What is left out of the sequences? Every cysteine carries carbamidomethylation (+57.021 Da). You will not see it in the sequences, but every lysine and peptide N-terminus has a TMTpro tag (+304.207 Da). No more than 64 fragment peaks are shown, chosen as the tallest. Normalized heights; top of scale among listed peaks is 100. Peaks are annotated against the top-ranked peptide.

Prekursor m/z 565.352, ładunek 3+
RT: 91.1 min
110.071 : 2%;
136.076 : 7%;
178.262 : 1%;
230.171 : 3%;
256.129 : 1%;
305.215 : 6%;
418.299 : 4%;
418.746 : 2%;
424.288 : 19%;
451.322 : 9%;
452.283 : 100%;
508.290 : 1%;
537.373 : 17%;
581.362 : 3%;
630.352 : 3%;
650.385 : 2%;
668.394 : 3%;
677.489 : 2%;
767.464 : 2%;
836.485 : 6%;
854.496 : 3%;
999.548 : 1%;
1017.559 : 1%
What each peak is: 451.322 = y1, 677.489 = y3, 418.299 = b1, 581.362 = b2, 668.394 = b3, 767.464 = b4, 854.496 = b5, 1017.559 = b6, 650.385 = b3-18, 836.485 = b5-18, 999.548 = b6-18, 136.076 = imm Y, 305.215 = whole tag
Interpretation: LYSVSYLLK
Conf.: high
PTMs: only the fixed ones | Elemental formula: C69[13C]14H134N12[15N]4O20 | Monoisotopic mass: 1693.0311 Da | Matched intensity: 25% | Bonds covered: 7 of 8 | Stretches of unproven order: none

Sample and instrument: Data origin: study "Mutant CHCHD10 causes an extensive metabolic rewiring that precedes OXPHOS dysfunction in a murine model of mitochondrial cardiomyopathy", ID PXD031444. Organism: Mus musculus. The sample: material: heart. The peptides come from proteins digested with trypsin. Fragmentation: HCD; instrument: Orbitrap Fusion Lumos.